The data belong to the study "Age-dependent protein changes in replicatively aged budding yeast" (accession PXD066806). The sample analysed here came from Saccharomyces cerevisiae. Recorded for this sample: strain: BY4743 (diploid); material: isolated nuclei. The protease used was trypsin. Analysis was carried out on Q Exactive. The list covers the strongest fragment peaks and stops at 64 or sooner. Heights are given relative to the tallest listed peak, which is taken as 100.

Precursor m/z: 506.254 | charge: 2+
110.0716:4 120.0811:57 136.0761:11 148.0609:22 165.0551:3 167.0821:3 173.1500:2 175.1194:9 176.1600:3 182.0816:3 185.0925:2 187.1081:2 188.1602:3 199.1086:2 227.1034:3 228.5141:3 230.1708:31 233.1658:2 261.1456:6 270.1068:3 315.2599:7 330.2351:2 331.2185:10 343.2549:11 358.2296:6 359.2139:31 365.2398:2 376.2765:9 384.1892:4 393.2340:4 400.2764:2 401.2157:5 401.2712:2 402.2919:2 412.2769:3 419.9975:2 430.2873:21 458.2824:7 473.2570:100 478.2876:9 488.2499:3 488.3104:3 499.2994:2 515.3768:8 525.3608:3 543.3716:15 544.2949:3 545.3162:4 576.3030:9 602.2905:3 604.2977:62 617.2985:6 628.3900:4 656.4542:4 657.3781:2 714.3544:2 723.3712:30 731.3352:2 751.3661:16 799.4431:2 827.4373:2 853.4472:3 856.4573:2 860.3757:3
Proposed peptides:
  (+229.16)-GADMFIE [high]
PTMs: a TMT 6/10/11-plex tag on the N-terminus
Chemical formula: C42[13C]4H71N8[15N]O14S
Monoisotopic mass: 1010.4946 Da
Share of listed intensity explained: 57%
Cleavages seen: 5 of 6
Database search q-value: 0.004
Neutral mass: 1010.493 Da
Stretches of unproven order: G1-A2
Fragment annotation:
immonium F	120.0811
y1	148.0609
cleaved tag	230.1708
y2	261.1456
a2	330.2351
b2	358.2296
b3	473.2570
a4	576.3030
b4	604.2977
a5	723.3712
b5	751.3661